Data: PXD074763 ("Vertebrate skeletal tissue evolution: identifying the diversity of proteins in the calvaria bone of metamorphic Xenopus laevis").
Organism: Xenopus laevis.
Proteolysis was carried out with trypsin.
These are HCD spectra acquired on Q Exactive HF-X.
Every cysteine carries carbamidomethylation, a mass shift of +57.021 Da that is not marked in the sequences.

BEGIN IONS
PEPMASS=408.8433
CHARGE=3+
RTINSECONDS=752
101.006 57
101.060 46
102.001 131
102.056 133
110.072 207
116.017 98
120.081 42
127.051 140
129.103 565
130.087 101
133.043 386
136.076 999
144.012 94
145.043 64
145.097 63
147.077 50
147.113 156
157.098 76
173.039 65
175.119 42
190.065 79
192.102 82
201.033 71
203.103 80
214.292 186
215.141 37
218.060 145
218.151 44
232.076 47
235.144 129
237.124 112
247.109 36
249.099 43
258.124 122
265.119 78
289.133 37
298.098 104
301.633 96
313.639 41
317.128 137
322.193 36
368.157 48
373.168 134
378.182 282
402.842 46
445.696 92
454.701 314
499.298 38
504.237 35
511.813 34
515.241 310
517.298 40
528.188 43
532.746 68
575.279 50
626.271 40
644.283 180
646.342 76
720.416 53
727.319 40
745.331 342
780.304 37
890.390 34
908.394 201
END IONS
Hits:
- CGVYTEHCAK - firm
Molecular formula: C50H77N15O17S2 | Calculated monoisotopic mass: 1223.5063 Da | Bonds covered: 9 of 9 | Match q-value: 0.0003 | Measured neutral mass: 1223.508 Da | Order not shown by the fragments: none
Fragment ions:
imm. E 102.056
imm. H 110.072
y1-H2O 129.103
y1-NH3 130.087
a1 133.043
imm. Y 136.076
y1 147.113
internal GV 157.098
a2 190.065
b2 218.060
y2 218.151
internal CA 232.076
internal YT-CO 237.124
internal YT-H2O 247.109
y4++ 258.124
internal YT 265.119
a3 289.133
internal HC 298.098
y5-H2O++ 313.639
b3 317.128
internal TEH 368.157
y6++ 373.168
y3 378.182
p-H2O+++ 402.842
y7-H2O++ 445.696
y7++ 454.701
y8++ 504.237
y4 515.241
internal TEHC 528.188
y9++ 532.746
y5-H2O 626.271
y5 644.283
y6-H2O 727.319
y6 745.331
y7-H2O 890.390
y7 908.394